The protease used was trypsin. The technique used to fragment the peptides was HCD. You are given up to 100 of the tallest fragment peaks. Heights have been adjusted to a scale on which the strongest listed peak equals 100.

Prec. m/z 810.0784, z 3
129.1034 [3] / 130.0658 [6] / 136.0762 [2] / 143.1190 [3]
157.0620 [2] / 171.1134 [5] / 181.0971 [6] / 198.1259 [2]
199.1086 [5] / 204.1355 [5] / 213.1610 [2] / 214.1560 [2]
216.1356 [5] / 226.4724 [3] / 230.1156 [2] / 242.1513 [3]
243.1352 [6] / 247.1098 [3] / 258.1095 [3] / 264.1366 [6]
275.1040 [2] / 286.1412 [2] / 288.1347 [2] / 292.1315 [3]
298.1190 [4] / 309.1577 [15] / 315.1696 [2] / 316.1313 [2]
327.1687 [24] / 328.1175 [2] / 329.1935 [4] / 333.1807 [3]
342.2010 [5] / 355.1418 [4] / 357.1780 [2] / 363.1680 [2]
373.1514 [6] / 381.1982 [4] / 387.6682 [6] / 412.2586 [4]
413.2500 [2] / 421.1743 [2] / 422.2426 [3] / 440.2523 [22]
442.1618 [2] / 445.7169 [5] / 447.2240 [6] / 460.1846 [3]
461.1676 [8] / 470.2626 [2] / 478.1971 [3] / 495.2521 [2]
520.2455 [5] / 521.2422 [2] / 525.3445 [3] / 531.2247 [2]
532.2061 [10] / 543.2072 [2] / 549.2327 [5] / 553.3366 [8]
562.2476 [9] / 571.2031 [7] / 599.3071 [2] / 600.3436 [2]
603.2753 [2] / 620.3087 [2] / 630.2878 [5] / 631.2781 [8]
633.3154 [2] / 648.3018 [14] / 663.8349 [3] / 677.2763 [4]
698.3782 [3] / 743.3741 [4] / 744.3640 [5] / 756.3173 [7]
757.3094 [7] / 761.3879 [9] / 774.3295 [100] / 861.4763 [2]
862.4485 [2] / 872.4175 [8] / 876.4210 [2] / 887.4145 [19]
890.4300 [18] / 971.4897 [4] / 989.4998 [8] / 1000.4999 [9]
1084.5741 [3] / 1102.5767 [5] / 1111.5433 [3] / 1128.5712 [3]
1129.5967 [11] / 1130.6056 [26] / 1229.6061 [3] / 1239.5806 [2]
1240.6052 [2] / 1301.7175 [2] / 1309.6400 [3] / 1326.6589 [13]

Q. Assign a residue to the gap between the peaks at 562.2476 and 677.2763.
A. The gap is 115.0287, which matches aspartate (D), residue mass 115.0269.

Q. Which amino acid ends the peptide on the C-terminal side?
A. Lysine, i.e. K.

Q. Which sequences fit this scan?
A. QYADAVIEVLPTQLIPDDNEGK (confidence 0.99)

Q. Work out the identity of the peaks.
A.
y1-H2O: 129.10
imm(Y): 136.08
int AV-CO: 143.12
int AV: 171.11
int PT-H2O: 181.10
int PT: 199.11
y2: 204.14
int VI: 213.16
int QL-CO: 214.16
int TQ: 230.12
int QL: 242.15
int IE: 243.14
int ADA: 258.11
a2: 264.14
b2-NH3: 275.10
int DAV: 286.14
b2: 292.13
int PTQ-H2O: 309.16
y3-H2O: 315.17
int PTQ: 327.17
int PDD: 328.12
y3: 333.18
int VIE: 342.20
int ADAV: 357.18
b3: 363.17
y7++: 387.67
int YADA: 421.17
int LPTQ: 440.25
int PDDN: 442.16
y4: 447.22
b4-H2O: 460.18
b4-NH3: 461.17
b4: 478.20
b5-H2O: 531.22
b5-NH3: 532.21
b5: 549.23
int PTQLI: 553.34
y5: 562.25
int PDDNE: 571.20
a6: 620.31
b6-H2O: 630.29
b6-NH3: 631.28
b6: 648.30
y12++: 663.83
y6: 677.28
b7-H2O: 743.37
b7-NH3: 744.36
y7-H2O: 756.32
y7-NH3: 757.31
b7: 761.39
y7: 774.33
b8-H2O: 872.42
y8: 887.41
b8: 890.43
b9-H2O: 971.49
b9: 989.50
y9: 1000.50
b10-H2O: 1084.57
b10: 1102.58
y11: 1229.61
y12-NH3: 1309.64
y12: 1326.66

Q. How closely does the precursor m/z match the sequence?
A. We calculate m/z 810.0796, so the error is -1.5 ppm.